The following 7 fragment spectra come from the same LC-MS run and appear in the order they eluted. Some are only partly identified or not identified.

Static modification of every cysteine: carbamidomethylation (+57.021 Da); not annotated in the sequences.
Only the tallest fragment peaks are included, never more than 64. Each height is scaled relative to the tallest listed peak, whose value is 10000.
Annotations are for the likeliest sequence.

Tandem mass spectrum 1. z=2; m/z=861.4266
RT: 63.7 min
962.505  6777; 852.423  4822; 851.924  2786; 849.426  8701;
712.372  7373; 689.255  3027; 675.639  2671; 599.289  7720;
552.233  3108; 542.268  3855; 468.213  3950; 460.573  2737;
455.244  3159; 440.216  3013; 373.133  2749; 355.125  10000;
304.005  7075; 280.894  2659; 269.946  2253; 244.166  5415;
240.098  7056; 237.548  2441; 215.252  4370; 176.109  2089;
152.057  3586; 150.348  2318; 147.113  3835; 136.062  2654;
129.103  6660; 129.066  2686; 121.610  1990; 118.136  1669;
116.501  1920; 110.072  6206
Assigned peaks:
y1: 147.113
y5: 542.268
y6: 599.289
y7: 712.372
y8: 849.426
y9: 962.505
b3: 373.133
y1-H2O: 129.103
b2-H2O: 240.098
b3-H2O: 355.125
b4-H2O: 468.213
precursor-H2O^2+: 851.924
precursor-NH3^2+: 852.423
imm. H: 110.072
ID: EQDICLLHLGSGNHK isolated at M+1 (firm, 99%)
Modified residues: only the fixed ones
Order not fixed by the main ion series: E1-D3, I4-L6, S11-H14

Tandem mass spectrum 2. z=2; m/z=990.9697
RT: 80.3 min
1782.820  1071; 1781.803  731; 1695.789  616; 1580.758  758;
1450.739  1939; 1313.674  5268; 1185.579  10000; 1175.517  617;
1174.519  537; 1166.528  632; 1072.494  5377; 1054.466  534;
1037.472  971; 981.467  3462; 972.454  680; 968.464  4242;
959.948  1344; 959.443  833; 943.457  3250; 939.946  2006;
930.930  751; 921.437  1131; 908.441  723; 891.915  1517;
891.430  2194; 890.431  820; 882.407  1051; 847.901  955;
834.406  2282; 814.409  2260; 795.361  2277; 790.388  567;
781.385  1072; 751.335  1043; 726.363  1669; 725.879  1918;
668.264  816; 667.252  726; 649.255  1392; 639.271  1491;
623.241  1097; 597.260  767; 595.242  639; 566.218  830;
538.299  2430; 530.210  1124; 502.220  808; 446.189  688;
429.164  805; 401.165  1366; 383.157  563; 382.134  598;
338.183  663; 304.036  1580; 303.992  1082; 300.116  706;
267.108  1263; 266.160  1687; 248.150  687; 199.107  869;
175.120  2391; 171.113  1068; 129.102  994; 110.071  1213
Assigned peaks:
y1: 175.120
y2: 338.183
y4: 538.299
y6: 814.409
y7: 943.457
y8: 1072.494
y9: 1185.579
y10: 1313.674
y11: 1450.739
y11^2+: 725.879
y12^2+: 790.388
y13^2+: 847.901
y14: 1781.803
y14^2+: 891.430
y15^2+: 939.946
b2: 199.107
b4: 401.165
b5: 530.210
b7: 795.361
b8: 908.441
b9: 1037.472
b10: 1166.528
y8-H2O: 1054.466
y12-H2O^2+: 781.385
y14-H2O^2+: 882.407
y15-H2O^2+: 930.930
b4-H2O: 383.157
b6-H2O: 649.255
b8-H2O: 890.431
a2: 171.113
precursor-H2O^2+: 981.467
int. HK: 266.160
int. EH: 267.108
int. PSD: 300.116
int. DEH: 382.134
int. PSDE: 429.164
int. PSDEH: 566.218
imm. H: 110.071
y14 isotope: 1782.820
ID: TPSDEHKLEEFESLYR isolated at M+1 (firm, 99%)
Modified residues: none
Order not fixed by the main ion series: F11-E12, S13-L14

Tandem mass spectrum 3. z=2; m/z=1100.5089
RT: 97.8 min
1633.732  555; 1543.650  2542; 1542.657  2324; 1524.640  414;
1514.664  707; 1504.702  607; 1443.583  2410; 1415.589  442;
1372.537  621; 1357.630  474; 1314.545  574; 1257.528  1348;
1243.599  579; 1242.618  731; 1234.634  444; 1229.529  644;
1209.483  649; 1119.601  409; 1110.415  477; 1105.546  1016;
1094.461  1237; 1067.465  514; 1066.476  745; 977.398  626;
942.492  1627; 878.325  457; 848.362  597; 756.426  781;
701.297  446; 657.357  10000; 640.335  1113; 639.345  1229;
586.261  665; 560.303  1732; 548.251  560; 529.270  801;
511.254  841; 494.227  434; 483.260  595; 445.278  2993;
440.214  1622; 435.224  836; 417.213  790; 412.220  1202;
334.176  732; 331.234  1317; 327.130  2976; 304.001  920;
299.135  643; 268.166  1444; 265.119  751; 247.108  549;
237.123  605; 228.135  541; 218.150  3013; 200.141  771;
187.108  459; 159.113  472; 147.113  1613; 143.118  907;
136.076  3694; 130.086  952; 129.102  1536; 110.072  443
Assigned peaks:
y1: 147.113
y2: 218.150
y3: 331.234
y4: 445.278
y5: 560.303
y6: 657.357
y7: 756.426
y9: 942.492
y10: 1105.546
y11: 1242.618
y12: 1357.630
y13: 1504.702
b3: 334.176
b4: 435.224
b9: 1094.461
b10: 1257.528
b11: 1314.545
b12: 1443.583
b13: 1542.657
y1-H2O: 129.102
y1-NH3: 130.086
y2-H2O: 200.141
y6-NH3: 640.335
b4-H2O: 417.213
b5-H2O: 548.251
b13-H2O: 1524.640
a2: 143.118
a10: 1229.529
a12: 1415.589
a13: 1514.664
int. NI: 228.135
int. YT-CO: 237.123
int. YT-H2O: 247.108
int. YT: 265.119
int. PN(+0.98)N: 327.130
int. PN(+0.98)NI: 440.214
int. PN(+0.98)NIA: 511.254
imm. H: 110.072
imm. Y: 136.076
b13 isotope: 1543.650
ID: GIYTMEFDHYGEVPN(+0.98)NIAK isolated at M+1 (fair, 80%) / GIYTMEFDHYGEVPNN(+0.98)IAK isolated at M+1 (speculative, 10%)

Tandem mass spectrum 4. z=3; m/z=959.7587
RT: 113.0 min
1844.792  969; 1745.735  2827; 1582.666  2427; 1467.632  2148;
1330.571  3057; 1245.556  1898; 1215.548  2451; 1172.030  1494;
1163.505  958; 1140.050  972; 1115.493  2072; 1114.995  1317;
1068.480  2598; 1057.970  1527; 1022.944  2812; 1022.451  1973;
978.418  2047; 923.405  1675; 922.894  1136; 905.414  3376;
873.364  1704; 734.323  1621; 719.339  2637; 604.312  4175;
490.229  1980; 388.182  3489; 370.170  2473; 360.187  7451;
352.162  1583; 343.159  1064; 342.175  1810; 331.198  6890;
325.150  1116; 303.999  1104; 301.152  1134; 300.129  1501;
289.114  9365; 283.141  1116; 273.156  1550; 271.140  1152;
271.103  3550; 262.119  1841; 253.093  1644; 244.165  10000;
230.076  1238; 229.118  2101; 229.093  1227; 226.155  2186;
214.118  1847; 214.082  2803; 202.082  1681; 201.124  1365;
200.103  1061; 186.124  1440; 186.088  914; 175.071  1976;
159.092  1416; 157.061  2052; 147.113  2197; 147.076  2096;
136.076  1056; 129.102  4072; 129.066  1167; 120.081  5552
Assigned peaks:
y1: 147.113
y2: 244.165
y3: 331.198
y5: 604.312
y6: 719.339
y8: 1068.480
y9: 1215.548
y10: 1330.571
y11: 1467.632
y11^2+: 734.323
y12: 1582.666
y13: 1745.735
y13^2+: 873.364
y14: 1844.792
y14^2+: 922.894
y16^2+: 1022.451
y17^2+: 1057.970
y18^2+: 1114.995
y20^2+: 1245.556
b2: 175.071
b4: 289.114
b5: 388.182
b10: 905.414
y1-H2O: 129.102
y2-H2O: 226.155
y19-NH3^2+: 1163.505
b2-H2O: 157.061
b3-H2O: 214.082
b4-H2O: 271.103
b5-H2O: 370.170
b18-NH3^2+: 978.418
a2: 147.076
a5: 360.187
int. NA: 186.088
int. AQ: 200.103
int. IS: 201.124
int. SGG: 202.082
int. GGV: 214.118
int. NN: 229.093
int. N(+0.98)H: 253.093
int. FN: 262.119
int. AAQ: 271.140
int. NNA: 300.129
int. SGGV: 301.152
imm. F: 120.081
imm. Y: 136.076
imm. W: 159.092
y16^2+ isotope: 1022.944
y18^2+ isotope: 1115.493
ID: SSGGVFNNAAQVYN(+0.98)HDFYWDCISPK (firm, 99%)
Modified residues: deamidation on N14
Precursor mass error: +1.5 ppm
Order not fixed by the main ion series: F6-N7, Y18-W19, C21-I22

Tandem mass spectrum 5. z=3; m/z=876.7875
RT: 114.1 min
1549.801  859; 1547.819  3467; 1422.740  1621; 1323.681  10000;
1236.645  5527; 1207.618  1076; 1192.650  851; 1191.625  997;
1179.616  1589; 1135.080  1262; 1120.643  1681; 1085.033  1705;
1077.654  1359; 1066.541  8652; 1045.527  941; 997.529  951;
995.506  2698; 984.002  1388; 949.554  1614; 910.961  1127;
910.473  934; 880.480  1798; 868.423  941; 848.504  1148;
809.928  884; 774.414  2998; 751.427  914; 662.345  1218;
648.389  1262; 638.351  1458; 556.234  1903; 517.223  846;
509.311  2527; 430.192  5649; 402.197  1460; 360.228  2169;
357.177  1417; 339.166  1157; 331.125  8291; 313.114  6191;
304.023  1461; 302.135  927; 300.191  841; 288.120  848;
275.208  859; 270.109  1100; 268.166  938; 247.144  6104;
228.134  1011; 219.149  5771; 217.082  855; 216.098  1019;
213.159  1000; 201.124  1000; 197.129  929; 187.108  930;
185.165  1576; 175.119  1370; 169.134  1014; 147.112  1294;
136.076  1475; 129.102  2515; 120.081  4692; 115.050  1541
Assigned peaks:
y1: 175.119
y5: 648.389
y7: 848.504
y8: 949.554
y9: 1077.654
y10: 1192.650
y14: 1547.819
y14^2+: 774.414
y15^2+: 809.928
y17^2+: 910.473
y18^2+: 984.002
y20^2+: 1085.033
b2: 247.144
b3: 360.228
a2: 219.149
int. IVS: 300.191
int. VSD: 302.135
imm. F: 120.081
ID: FVIVSDFSNAPSGNDKTSLFVNLR isolated at M+1 (firm, 99%)
Modified residues: none
Order not fixed by the main ion series: F1-V2, S5-D6, S8-N9, P11-N14, S18-L19, F20-L23

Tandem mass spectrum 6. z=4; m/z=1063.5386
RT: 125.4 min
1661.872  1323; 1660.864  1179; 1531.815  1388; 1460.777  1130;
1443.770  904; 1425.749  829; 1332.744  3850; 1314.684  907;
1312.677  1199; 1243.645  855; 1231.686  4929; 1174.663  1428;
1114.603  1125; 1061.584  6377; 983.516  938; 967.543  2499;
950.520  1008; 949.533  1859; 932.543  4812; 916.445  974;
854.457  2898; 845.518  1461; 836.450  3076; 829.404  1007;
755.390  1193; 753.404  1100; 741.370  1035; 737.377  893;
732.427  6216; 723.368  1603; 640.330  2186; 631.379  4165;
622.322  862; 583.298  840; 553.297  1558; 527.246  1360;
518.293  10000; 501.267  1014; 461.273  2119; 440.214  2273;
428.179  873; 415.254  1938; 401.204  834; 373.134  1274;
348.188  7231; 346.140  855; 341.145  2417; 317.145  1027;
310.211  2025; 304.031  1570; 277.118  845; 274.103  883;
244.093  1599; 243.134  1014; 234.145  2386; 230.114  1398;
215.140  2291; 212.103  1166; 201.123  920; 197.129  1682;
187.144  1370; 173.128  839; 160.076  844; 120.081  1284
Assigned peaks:
y2: 234.145
y3: 348.188
y4: 461.273
y5: 518.293
y6: 631.379
y7: 732.427
y8: 845.518
y9: 932.543
y10: 1061.584
y11: 1174.663
y12: 1231.686
y13: 1332.744
y14: 1460.777
y15: 1531.815
y16: 1660.864
b2: 215.140
b4: 415.254
b7: 755.390
b8: 854.457
b9: 967.543
b10: 1114.603
b11: 1243.645
b13: 1443.770
y5-NH3: 501.267
b2-H2O: 197.129
b3-H2O: 310.211
b7-H2O: 737.377
b8-H2O: 836.450
b9-H2O: 949.533
b9-NH3: 950.520
b12-H2O: 1312.677
b13-H2O: 1425.749
a2: 187.144
int. LS-CO: 173.128
int. LS: 201.123
int. PN: 212.103
int. TQ: 230.114
int. IE: 243.134
int. NE: 244.093
int. ESG: 274.103
int. FE: 277.118
int. STQ: 317.145
int. PNE: 341.145
int. NEE: 373.134
int. TGIE: 401.204
int. SPNE: 428.179
int. PNEV: 440.214
int. PNEVL: 553.297
imm. F: 120.081
y16 isotope: 1661.872
ID: ITLSPNEVLFESLNEESGEASTQIEAQTGIESLTLGINSK isolated at M+2 (good, 95%)
Modified residues: none
Order not fixed by the main ion series: I1-T2, L3-S4, P5-E7, S12-L13, N14-I24, S39-K40

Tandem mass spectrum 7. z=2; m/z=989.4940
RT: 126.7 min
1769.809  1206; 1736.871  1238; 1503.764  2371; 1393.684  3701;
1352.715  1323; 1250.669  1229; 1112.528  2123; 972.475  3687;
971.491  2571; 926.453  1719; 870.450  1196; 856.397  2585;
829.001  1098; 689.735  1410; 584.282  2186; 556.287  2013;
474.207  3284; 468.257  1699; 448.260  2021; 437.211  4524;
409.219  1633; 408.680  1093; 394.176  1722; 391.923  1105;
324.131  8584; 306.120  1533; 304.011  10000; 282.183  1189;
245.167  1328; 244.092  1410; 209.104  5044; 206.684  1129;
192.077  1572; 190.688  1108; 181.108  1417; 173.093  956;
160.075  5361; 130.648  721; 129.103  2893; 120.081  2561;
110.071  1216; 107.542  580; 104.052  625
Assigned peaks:
y7: 926.453
y8: 1112.528
b2: 209.104
b3: 324.131
b4: 437.211
b5: 584.282
y1-H2O: 129.103
b3-H2O: 306.120
a2: 181.108
a4: 409.219
a5: 556.287
int. PAL: 282.183
int. PALW: 468.257
imm. M: 104.052
imm. H: 110.071
imm. F: 120.081
ID: AHDLFPALWICDLFMK isolated at M+1 (good, 90%)
Modified residues: only the fixed ones
Order not fixed by the main ion series: A1-H2, P6-L8, I10-K16

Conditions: The sample originates from Helicobacter cinaedi CCUG 18818 = ATCC BAA-847. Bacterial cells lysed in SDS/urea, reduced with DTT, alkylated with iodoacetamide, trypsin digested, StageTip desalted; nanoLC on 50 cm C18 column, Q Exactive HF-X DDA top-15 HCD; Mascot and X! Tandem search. Digestion was done with trypsin.